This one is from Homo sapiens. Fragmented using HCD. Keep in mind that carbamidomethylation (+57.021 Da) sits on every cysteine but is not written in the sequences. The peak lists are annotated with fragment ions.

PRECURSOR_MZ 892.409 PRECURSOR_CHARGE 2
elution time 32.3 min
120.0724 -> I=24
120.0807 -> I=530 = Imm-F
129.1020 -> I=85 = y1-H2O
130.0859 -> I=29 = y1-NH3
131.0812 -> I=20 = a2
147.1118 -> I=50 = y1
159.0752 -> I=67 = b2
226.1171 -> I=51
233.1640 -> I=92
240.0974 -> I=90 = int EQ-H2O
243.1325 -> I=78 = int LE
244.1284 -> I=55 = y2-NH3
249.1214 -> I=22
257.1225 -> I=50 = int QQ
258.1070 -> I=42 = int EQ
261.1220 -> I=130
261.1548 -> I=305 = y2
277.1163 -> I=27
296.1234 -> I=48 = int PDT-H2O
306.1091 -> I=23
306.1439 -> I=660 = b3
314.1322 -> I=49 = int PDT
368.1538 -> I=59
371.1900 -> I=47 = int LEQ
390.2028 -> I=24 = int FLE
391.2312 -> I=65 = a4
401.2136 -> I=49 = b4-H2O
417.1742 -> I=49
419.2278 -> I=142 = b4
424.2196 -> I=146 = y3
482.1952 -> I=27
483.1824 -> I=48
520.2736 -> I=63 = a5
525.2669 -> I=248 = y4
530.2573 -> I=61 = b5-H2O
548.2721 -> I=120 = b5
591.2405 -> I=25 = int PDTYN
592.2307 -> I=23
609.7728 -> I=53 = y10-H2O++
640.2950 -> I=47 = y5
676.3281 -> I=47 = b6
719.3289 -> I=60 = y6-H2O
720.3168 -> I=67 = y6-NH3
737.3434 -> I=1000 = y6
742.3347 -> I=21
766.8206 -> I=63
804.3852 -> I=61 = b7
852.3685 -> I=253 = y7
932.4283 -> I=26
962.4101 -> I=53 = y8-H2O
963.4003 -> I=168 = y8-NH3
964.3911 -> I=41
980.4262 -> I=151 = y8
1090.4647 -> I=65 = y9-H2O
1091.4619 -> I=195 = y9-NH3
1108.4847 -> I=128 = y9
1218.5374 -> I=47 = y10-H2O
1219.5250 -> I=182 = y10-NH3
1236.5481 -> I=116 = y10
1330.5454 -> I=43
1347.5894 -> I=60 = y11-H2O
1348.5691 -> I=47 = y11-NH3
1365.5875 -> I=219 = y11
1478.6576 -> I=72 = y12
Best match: SAFLEQQQDPDTYNK [very strong]
Chemical formula: C77H114N20O29 | Calculated mass: 1782.8061 Da | Matched intensity: 89% | Backbone bonds with an ion: 13 of 14 | Protein match: Transcriptional enhancer factor TEF-3 (TEAD4, Q15561) | Location: 230-244 | Taxon: Homo sapiens